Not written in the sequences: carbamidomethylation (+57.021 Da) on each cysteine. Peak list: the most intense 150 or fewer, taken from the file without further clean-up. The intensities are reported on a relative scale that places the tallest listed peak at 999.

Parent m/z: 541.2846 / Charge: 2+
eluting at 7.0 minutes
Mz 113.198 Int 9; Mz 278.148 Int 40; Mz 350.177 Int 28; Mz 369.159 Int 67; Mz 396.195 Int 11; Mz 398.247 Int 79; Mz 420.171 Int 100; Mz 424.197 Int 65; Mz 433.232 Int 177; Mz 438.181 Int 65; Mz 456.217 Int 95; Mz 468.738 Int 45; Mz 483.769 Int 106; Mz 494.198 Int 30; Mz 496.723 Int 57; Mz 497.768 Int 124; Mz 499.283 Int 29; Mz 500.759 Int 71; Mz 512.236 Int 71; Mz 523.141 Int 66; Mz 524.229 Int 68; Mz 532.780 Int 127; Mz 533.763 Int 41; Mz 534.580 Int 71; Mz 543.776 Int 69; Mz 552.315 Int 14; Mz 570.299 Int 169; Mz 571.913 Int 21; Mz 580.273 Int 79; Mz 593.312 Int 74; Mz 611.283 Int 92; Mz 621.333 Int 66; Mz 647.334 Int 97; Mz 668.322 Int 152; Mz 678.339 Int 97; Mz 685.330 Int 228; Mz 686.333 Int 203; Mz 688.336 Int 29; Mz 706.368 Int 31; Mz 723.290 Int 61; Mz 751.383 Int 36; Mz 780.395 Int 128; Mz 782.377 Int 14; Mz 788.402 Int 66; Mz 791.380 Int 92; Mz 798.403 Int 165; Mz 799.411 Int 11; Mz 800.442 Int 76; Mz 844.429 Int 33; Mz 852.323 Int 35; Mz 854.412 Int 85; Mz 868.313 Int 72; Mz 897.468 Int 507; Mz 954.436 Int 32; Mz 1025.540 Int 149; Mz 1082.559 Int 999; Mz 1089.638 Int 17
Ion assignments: 433.232: y(4), 497.768: y(9)^2+, 532.780: precursor-17^2+, 570.299: y(5), 685.330: y(6), 686.333: y(6) iso1, 780.395: y(7)-18, 798.403: y(7), 799.411: y(7) iso1, 897.468: y(8)
First choice: SPVIDHQGTK
Posterior probability: 0.99
Calculated mass: 1080.5564 Da
Precursor mass error: -1.6 ppm
Bond coverage: 6 of 9
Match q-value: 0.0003
Source protein: Complement C5 (C5, P01031)
Neutral mass: 1080.555 Da
Peptide ends: one end was not made by the enzyme
Residues whose order the peaks leave open: Q7-K10

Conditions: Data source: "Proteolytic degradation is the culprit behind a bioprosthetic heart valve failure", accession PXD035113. The sample comes from Homo sapiens. Cleaved with trypsin. MS/MS acquired on maXis.